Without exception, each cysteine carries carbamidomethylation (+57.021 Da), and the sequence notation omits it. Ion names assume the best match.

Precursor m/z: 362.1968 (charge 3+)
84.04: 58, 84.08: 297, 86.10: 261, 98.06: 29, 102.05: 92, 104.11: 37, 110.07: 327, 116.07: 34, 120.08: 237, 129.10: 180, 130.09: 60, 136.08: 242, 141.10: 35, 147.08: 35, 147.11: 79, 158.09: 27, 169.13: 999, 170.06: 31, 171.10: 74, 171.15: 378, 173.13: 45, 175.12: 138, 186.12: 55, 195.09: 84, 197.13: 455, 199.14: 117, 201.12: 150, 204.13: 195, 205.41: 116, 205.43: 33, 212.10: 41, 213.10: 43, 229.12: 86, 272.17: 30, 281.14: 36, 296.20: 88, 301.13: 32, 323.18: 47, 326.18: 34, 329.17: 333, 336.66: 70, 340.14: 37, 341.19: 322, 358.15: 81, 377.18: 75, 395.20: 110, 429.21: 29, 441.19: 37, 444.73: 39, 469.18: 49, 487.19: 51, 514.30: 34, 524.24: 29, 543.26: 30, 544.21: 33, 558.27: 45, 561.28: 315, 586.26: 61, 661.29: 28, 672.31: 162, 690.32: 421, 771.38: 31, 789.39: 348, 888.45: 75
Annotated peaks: y1+ = 147.11, y2+ = 204.13, y3+ = 341.19, y3++ = 171.10, y5+ = 561.28, y5++ = 281.14, y6+ = 690.32, y7+ = 789.39, y7++ = 395.20, y8+ = 888.45, y8++ = 444.73, y9+++ = 329.17, b2+ = 197.13, b3+ = 296.20, y1-H2O+ = 129.10, y1-NH3+ = 130.09, y2-H2O+ = 186.12, y3-H2O+ = 323.18, y6-H2O+ = 672.31, y6-H2O++ = 336.66, y7-H2O+ = 771.38, a2+ = 169.13, int(VV-CO) = 171.15, int(HG) = 195.09, int(VV) = 199.14, int(VE-CO) = 201.12, int(VE) = 229.12, int(YH) = 301.13, int(GYH) = 358.15, int(EGYH) = 487.19, immonium E-H2O = 84.04, immonium K-NH3 = 84.08, immonium E = 102.05, immonium H = 110.07, immonium Y = 136.08
Shortlist:
1. VPVVEGYHGK 0.99
Chemical formula: C50H77N13O14; Calculated monoisotopic mass: 1083.5713 Da; Error: -2.5 ppm; Matched intensity: 79%; Cleavages seen: 8 of 9; From protein: Methylcrotonoyl-CoA carboxylase subunit alpha, mitochondrial (Mccc1, Q99MR8); Location: 171-180; Protein's organism: Mus musculus; Residues the ladder does not order: G6-Y7

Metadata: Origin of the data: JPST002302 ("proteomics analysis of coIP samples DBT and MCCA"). The sample comes from Mus musculus. Experimental condition: genotype: wild type; treatment: anti-MCCA antibody pull-down. The peptides come from proteins digested with trypsin. The instrument was Q Exactive, and the fragmentation method was HCD.